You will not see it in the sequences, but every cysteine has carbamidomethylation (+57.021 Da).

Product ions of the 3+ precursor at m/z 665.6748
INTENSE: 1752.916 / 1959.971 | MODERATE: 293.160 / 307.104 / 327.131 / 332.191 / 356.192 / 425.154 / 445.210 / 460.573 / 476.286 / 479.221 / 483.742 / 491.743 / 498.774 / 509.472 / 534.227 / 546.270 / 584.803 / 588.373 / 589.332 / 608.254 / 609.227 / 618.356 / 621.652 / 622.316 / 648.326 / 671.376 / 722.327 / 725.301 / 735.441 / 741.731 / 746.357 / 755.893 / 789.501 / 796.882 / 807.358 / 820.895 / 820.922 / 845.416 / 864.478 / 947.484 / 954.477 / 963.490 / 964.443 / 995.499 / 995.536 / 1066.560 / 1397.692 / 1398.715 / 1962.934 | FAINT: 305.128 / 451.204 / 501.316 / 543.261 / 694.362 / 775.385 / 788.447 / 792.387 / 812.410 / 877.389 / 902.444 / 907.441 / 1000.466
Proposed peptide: NQLEITETAMEFLAEKK
Confidence: confident
Also possible: -
PTMs: none
Elemental formula: C87H143N21O30S
Explained intensity: 25%
Cleavages seen: 9 of 16
Measured neutral mass: 1994.003 Da
Interpreted peaks: 356.192 b3, 588.373 y5, 735.441 y6, 755.893 y13^2+, 864.478 y7, 995.536 y8, 1066.560 y9, 1397.692 y12, 1752.916 y15

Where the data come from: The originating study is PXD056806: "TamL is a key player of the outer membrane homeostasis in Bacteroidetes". The sample was taken from Flavobacterium johnsoniae. Protein cleavage by trypsin. The instrument used was timsTOF Pro.